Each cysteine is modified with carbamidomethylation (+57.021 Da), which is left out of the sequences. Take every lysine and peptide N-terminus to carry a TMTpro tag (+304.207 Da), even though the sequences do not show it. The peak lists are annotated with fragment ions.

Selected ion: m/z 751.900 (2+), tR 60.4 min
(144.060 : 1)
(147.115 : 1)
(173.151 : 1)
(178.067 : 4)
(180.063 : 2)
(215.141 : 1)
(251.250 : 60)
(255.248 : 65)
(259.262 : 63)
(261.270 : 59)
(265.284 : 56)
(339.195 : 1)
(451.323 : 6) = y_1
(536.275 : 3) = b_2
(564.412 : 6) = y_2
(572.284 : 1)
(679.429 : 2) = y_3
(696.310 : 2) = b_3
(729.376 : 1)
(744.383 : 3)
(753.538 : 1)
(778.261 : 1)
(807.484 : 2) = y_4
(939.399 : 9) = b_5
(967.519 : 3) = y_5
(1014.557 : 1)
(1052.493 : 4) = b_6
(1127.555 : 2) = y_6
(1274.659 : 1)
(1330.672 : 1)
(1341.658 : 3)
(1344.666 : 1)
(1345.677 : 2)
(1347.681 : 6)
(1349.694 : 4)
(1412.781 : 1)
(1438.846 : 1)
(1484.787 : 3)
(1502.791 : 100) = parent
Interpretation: ACCQDIK
Assignment confidence: 90%
Matched intensity: 29% | Bond coverage: 6 of 6 | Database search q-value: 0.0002 | Protein match: pre-rRNA processing protein FTSJ3 (Ftsj3, G3HCU9) | Organism: Cricetulus griseus | Order not fixed by the main ion series: none

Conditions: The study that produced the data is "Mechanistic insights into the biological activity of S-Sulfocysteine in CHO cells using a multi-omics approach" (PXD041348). This sample is of Cricetulus griseus origin. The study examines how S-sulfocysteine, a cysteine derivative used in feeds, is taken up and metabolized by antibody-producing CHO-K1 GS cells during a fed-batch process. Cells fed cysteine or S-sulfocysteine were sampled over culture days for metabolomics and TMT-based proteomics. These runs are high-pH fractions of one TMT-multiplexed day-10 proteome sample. Experimental condition: run type: fraction series; strain: CHO-K1 GS; material: cells; extract: tryptic peptides, high pH reversed-phase fraction; fraction: fraction 2. Proteolytic enzyme: trypsin. Mass spectrometer used: timsTOF Pro.